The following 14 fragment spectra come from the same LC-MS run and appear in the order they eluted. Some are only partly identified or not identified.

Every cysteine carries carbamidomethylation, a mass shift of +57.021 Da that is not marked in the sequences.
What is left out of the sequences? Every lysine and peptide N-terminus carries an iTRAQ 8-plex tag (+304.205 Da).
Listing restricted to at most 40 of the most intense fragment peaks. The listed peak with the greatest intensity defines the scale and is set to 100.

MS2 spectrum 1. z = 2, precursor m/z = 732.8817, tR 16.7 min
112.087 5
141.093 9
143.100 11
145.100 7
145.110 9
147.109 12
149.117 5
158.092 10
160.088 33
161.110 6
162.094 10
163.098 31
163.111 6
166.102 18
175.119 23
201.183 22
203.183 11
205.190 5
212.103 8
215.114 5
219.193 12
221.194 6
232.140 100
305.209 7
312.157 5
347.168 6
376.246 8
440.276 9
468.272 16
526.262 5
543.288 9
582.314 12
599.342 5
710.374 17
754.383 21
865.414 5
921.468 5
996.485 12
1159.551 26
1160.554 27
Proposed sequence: YNQPNPVDGR with an M+1 precursor 0.99
Formula: C56[13C]7H98N19[15N]O20
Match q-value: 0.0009
Neutral mass: 1463.749 Da (M+1 peak)
Order taken from the database: P4-N5, P6-V7
Peaks accounted for:
232.140 y2
175.119 y1
754.383 y7
710.374 b3
468.272 b1
582.314 b2
996.485 y9
158.092 y1-NH3
543.288 y5
440.276 a1
212.103 internal PN
347.168 y3
215.114 y2-NH3
112.087 immonium R-NH3
921.468 b5
312.157 internal PVD
865.414 y8-NH3
526.262 y5-NH3

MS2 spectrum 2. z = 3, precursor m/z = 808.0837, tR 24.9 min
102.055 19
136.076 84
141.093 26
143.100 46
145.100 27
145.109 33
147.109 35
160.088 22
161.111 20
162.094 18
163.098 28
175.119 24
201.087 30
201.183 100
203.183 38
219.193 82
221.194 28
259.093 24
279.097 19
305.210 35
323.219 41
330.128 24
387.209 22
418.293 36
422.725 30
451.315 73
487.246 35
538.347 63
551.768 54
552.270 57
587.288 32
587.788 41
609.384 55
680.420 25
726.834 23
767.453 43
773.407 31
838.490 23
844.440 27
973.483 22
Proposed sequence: TQQEAEEAYDLASAASK with an M+2 precursor 0.90
Formula: C89[13C]14H166N26[15N]2O38
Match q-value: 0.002
Neutral mass: 2421.229 Da (M+2 peak)
Order taken from the database: T1-L11
Peaks accounted for:
136.076 immonium Y
451.315 y1
538.347 y2
609.384 y3
767.453 y5
305.210 cleaved tag
773.407 b4-H2O
844.440 b5-H2O
680.420 y4
330.128 internal EAE
838.490 y6
973.483 b6-H2O
102.055 immonium E

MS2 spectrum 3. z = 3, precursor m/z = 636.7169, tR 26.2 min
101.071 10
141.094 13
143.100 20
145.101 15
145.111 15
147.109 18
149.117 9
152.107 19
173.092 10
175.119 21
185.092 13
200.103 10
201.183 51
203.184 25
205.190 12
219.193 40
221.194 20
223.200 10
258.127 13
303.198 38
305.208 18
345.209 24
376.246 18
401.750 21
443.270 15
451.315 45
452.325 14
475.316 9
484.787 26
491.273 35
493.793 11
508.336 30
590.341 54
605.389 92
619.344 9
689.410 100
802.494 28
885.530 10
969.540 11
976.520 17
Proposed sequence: ADVVITTAQVPGK with an M+1 precursor 0.90; else ADVVITTAQ[+0.9840]VPGK 0.05
Formula: C71[13C]14H147N21[15N]2O25
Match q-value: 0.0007
Neutral mass: 1907.129 Da (M+1 peak)
Order taken from the database: T6-V10
Peaks accounted for, assuming the first:
689.410 b4
605.389 y3
590.341 b3
451.315 y1
303.198 y3++
491.273 b2
508.336 y2
802.494 b5
376.246 b1
305.208 cleaved tag
493.793 y7-H2O++
101.071 immonium Q
173.092 internal TA
200.103 internal AQ
885.530 b6-H2O

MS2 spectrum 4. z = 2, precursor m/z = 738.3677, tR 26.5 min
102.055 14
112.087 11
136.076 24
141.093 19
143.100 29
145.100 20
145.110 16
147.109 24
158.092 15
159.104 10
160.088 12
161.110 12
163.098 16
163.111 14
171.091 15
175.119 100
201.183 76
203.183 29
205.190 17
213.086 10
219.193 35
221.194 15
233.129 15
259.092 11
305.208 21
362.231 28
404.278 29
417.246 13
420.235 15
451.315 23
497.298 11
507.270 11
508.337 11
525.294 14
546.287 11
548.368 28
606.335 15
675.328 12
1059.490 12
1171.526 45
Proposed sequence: GYFQ[+0.9840]EEIER 0.98
Formula: C59[13C]7H98N15[15N]O22
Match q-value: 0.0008
Neutral mass: 1474.721 Da
Order taken from the database: F3-Q4, I7-E8
Peaks accounted for:
175.119 y1
362.231 b1
136.076 immonium Y
158.092 y1-NH3
102.055 immonium E
525.294 b2
417.246 y3
675.328 y5
1059.490 b6
112.087 immonium R-NH3
546.287 y4
497.298 a2

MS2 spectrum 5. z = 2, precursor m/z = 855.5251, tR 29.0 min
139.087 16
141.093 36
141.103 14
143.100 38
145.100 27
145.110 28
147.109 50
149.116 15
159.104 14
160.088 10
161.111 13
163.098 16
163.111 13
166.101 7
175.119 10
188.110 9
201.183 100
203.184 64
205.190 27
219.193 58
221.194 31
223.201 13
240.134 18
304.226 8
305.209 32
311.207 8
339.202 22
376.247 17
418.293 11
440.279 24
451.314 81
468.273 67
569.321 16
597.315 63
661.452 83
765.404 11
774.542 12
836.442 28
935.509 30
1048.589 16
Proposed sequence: YEPAAVIPLK with an M+1 precursor 0.99
Formula: C67[13C]14H133N17[15N]2O20
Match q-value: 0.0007
Neutral mass: 1709.036 Da (M+1 peak)
Order taken from the database: P3-A4, P8-L9
Peaks accounted for:
661.452 y3
451.314 y1
468.273 b1
597.315 b2
305.209 cleaved tag
935.509 b6
836.442 b5
440.279 a1
339.202 internal PAAV
240.134 internal PAA
569.321 a2
1048.589 b7
774.542 y4
765.404 b4

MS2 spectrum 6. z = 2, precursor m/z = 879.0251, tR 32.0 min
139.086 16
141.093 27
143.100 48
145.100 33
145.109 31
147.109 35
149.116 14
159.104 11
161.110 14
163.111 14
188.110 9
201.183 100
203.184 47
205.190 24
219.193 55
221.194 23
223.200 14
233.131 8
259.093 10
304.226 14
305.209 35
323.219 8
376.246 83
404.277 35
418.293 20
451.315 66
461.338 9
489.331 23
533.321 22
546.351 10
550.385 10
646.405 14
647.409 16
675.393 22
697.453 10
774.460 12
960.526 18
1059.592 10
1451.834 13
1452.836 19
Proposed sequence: AIGEVGEVFVK with an M+1 precursor 0.99
Formula: C67[13C]14H134N18[15N]2O22
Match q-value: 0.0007
Neutral mass: 1756.036 Da (M+1 peak)
Order taken from the database: G6-E7
Peaks accounted for:
376.246 b1
451.315 y1
305.209 cleaved tag
489.331 b2
675.393 b4
960.526 b7
774.460 b5
1059.592 b8
550.385 y2
697.453 y3
546.351 b3
461.338 a2

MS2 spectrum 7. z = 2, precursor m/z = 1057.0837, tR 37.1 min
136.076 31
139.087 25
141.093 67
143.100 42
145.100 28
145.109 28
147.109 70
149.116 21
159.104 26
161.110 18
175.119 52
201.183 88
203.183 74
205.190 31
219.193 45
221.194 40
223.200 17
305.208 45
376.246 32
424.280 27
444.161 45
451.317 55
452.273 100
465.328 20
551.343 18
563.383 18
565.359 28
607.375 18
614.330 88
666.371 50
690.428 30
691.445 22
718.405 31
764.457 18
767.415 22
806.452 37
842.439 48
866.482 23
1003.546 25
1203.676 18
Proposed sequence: FLAQVAGVTDPEEK with an M+1 precursor 0.55
Neutral mass: 2112.153 Da (M+1 peak)
Peaks accounted for:
452.273 b1
451.317 y1
806.452 y4
565.359 b2
424.280 a1
764.457 b4

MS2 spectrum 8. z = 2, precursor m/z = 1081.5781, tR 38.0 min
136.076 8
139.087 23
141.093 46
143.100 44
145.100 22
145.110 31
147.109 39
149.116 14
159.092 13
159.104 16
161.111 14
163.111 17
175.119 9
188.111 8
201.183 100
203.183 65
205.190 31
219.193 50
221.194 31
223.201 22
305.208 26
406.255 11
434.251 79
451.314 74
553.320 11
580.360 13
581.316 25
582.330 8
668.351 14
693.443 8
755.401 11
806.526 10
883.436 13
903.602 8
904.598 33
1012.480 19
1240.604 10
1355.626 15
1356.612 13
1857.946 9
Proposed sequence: EFSSQEIDDLLEK with an M+1 precursor 0.99
Formula: C81[13C]14H153N21[15N]2O33
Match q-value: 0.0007
Neutral mass: 2161.142 Da (M+1 peak)
Order taken from the database: I7-D8
Peaks accounted for:
434.251 b1
451.314 y1
581.316 b2
1012.480 b6
1355.626 b9
668.351 b3
883.436 b5
580.360 y2
755.401 b4
553.320 a2
406.255 a1
806.526 y4
1240.604 b8
693.443 y3

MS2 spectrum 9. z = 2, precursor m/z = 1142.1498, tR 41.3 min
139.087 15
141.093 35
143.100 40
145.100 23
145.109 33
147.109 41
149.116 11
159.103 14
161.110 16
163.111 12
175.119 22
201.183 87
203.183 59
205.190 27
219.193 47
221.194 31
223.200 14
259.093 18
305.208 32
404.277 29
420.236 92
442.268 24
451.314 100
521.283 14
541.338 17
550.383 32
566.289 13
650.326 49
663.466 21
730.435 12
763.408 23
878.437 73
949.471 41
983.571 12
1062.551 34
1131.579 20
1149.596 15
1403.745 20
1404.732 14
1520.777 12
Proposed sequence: DTELDALSLEEVIVK with an M+1 precursor 0.99
Formula: C87[13C]14H172N22[15N]2O34
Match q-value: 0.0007
Neutral mass: 2282.285 Da (M+1 peak)
Order taken from the database: L9-V12
Peaks accounted for:
451.314 y1
420.236 b1
878.437 b5
650.326 b3
949.471 b6
1062.551 b7
550.383 y2
305.208 cleaved tag
763.408 b4
663.466 y3
1131.579 b8-H2O
259.093 internal EE
1149.596 b8
521.283 b2

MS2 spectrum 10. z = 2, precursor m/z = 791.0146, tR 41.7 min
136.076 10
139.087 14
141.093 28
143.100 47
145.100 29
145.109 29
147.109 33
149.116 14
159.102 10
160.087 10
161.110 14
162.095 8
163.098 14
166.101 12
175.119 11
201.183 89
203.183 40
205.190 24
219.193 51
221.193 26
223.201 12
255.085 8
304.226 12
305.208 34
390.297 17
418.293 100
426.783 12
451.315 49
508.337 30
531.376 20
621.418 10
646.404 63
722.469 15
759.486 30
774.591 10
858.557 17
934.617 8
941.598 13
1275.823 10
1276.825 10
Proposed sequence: LIDLVTIGK with an M+1 precursor 0.99
Formula: C59[13C]14H130N16[15N]2O19
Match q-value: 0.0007
Neutral mass: 1580.015 Da (M+1 peak)
Order taken from the database: none
Peaks accounted for:
418.293 b1
646.404 b3
451.315 y1
305.208 cleaved tag
759.486 b4
508.337 y2
531.376 b2
858.557 b5
390.297 a1
722.469 y4
941.598 b6-H2O
621.418 y3
934.617 y6

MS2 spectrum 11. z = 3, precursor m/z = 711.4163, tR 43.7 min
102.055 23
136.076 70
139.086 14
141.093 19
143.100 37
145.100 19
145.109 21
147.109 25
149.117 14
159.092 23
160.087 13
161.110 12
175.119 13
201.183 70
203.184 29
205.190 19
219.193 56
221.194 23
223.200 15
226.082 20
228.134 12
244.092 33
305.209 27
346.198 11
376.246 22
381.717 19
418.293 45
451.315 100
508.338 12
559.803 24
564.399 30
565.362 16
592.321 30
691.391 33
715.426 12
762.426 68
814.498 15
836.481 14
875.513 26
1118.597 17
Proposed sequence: ASEVAINEVVSYLK with an M+2 precursor 0.99
Formula: C82[13C]14H160N22[15N]2O29
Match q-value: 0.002
Neutral mass: 2131.227 Da (M+2 peak)
Order taken from the database: S2-E3, N7-E8, S11-Y12
Peaks accounted for:
451.315 y1
136.076 immonium Y
762.426 b5
691.391 b4
564.399 y2
592.321 b3
305.209 cleaved tag
875.513 b6
102.055 immonium E
376.246 b1
1118.597 b8
814.498 y4

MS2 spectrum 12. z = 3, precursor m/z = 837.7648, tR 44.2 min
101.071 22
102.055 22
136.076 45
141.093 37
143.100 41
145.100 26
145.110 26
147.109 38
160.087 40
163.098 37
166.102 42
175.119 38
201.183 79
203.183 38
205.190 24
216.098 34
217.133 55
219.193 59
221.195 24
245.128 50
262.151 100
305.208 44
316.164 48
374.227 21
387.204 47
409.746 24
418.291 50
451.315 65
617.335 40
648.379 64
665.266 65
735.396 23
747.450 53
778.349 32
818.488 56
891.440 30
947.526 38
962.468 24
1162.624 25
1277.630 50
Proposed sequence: LTEVAESQAPFAAILGCADSR with an M+1 precursor 0.99
Formula: C101[13C]7H176N29[15N]O36S
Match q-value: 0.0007
Neutral mass: 2510.273 Da (M+1 peak)
Order taken from the database: T2-E3, S7-Q8, P10-A12, G16-D19
Peaks accounted for:
262.151 y2
665.266 y6
648.379 b3
818.488 b5
747.450 b4
1277.630 y12
245.128 y2-NH3
418.291 b1
316.164 internal APF
387.204 internal APFA
947.526 b6
175.119 y1
216.098 y4-NH3++
778.349 y7
891.440 y8
1162.624 b8
962.468 y9
102.055 immonium E
101.071 immonium Q

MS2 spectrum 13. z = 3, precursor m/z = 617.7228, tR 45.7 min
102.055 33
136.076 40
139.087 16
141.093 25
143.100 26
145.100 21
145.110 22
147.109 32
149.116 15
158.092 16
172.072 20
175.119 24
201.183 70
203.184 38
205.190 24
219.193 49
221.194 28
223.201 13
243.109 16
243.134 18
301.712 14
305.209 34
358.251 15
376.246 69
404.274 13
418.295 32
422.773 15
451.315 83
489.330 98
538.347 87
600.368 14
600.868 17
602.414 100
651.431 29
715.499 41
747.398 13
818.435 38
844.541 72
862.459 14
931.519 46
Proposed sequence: AIILEIGNALSK with an M+1 precursor 0.99
Formula: C70[13C]14H148N20[15N]2O23
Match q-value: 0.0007
Neutral mass: 1850.147 Da (M+1 peak)
Order taken from the database: I6-A9
Peaks accounted for:
602.414 b3
489.330 b2
538.347 y2
451.315 y1
844.541 b5
376.246 b1
715.499 b4
305.209 cleaved tag
102.055 immonium E
651.431 y3
172.072 internal GN
243.134 internal LE
243.109 internal GNA

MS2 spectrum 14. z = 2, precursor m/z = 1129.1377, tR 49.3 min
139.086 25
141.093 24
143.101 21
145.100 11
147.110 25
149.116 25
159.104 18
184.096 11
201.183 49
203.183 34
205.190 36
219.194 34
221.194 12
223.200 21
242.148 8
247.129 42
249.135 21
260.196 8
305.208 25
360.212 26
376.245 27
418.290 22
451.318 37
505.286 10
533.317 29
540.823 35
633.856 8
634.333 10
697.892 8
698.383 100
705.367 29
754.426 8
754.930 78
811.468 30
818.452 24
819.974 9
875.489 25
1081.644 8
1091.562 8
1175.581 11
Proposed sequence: AEEAIIEDLEFLQK with an M+1 precursor 0.75
Neutral mass: 2256.261 Da (M+1 peak)
Peaks accounted for:
451.318 y1
705.367 b4
376.245 b1
305.208 cleaved tag
818.452 b5
1175.581 b8
505.286 b2
634.333 b3
1081.644 y6

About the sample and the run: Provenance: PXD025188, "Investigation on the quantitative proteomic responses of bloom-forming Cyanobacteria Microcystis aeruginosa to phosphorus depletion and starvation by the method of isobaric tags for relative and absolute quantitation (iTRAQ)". Sample source (organism): Microcystis aeruginosa. Conditions of this sample: strain: FACHB-905; material: cells; medium: BG-11 with varied phosphorus; time: 7 days; mixed conditions: phosphorus 5.4 mg/L (2 replicates), 0.054 mg/L (3 replicates), 0 mg/L (3 replicates); fraction: SCX fraction 5. The digest was prepared with trypsin. MS instrument: Q Exactive HF | fragmentation: HCD.